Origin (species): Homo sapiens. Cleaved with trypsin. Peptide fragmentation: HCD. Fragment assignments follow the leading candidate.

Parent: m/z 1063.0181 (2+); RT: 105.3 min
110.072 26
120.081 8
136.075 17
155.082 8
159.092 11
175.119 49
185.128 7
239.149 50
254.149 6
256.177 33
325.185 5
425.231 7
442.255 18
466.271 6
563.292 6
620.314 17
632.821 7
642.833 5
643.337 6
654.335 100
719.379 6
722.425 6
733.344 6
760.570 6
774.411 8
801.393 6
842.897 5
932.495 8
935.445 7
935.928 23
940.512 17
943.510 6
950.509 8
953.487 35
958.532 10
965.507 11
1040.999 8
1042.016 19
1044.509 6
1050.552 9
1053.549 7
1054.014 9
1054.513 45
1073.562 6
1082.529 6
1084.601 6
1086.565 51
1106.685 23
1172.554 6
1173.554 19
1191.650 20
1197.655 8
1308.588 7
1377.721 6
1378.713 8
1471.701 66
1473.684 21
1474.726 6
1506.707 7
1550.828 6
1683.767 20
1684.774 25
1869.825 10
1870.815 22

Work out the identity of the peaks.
{"imm(F)": 120.081, "imm(Y)": 136.075, "imm(W)": 159.092, "y1": 175.119, "b2-17": 239.149, "b2": 256.177, "b3-17": 425.231, "b3": 442.255, "y5": 563.292, "y6": 620.314, "b5": 654.335, "y7": 719.379, "b6": 801.393, "y16^2": 935.445, "y9": 953.487, "precursor-18^2": 1054.014, "precursor-17^2": 1054.513, "y10": 1082.529, "b9": 1172.554, "y13": 1471.701, "y15": 1683.767, "y15 iso1": 1684.774, "y16": 1869.825}

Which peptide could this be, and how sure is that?
VRWPDFNQEAYVGGTMVR 0.99